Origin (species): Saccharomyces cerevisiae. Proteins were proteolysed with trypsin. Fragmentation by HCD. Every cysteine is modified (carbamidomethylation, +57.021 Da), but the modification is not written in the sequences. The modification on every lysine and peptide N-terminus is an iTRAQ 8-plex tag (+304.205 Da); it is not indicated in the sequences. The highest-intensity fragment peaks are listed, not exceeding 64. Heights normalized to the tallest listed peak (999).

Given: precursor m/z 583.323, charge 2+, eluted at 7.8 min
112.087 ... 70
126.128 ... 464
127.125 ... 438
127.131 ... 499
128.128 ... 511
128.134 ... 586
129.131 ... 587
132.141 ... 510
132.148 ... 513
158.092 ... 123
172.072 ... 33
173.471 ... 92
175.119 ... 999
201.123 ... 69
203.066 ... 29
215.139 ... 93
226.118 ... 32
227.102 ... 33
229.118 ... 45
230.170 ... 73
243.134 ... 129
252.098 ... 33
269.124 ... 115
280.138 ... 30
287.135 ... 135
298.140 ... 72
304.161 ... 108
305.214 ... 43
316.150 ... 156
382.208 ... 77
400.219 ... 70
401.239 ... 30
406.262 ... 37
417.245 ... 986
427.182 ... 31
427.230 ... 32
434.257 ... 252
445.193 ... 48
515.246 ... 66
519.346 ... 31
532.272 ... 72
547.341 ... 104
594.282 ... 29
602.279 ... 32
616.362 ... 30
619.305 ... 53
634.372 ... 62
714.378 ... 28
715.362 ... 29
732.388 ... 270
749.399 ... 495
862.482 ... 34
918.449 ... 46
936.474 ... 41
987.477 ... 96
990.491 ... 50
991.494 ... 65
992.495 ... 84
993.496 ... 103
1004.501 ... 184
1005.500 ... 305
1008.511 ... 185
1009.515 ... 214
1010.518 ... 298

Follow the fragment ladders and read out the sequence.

For precursor m/z 583.323 and charge 2+: neutral mass 1164.631 Da.

y ions in order from the C-terminus, measured from water plus a proton (19.018):
y1 175.119: +156.101 = R
y2 304.161: +129.042 = E
y3 417.245: +113.084 = L/I
y4 532.272: +115.027 = D
y5 619.305: +87.033 = S
y6 732.388: +113.083 = L/I
Gap between the last y ion and the whole peptide (MH+): 433.25 = E with the terminal +304.21

The b ladder begins at 1.007 (a proton) and is read from the N-terminus:
b1 434.257: +433.250 = E with the terminal +304.21
b2 547.341: +113.084 = L/I
b3 634.372: +87.031 = S
b4 749.399: +115.027 = D
b5 862.482: +113.083 = L/I
From the final b ion to the whole peptide (MH+ minus water): 285.15 = tentatively E + R, or V + W, order unknown

Assigned peptide ELSDLER, theoretical mass 1164.629 Da. These steps cannot tell L from I.

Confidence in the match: 99%
Assigned peaks:
  112.09 imm(R-NH3)
  158.09 y1-NH3
  175.12 y1
  287.14 y2-NH3
  298.14 int LSD-H2O
  304.16 y2
  305.21 intact tag
  316.15 int LSD
  400.22 y3-NH3
  406.26 a1
  417.25 y3
  434.26 b1
  445.19 int SDLE
  515.25 y4-NH3
  519.35 a2
  532.27 y4
  547.34 b2
  602.28 y5-NH3
  616.36 b3-H2O
  619.31 y5
  634.37 b3
  714.38 y6-H2O
  715.36 y6-NH3
  732.39 y6
  749.40 b4
  862.48 b5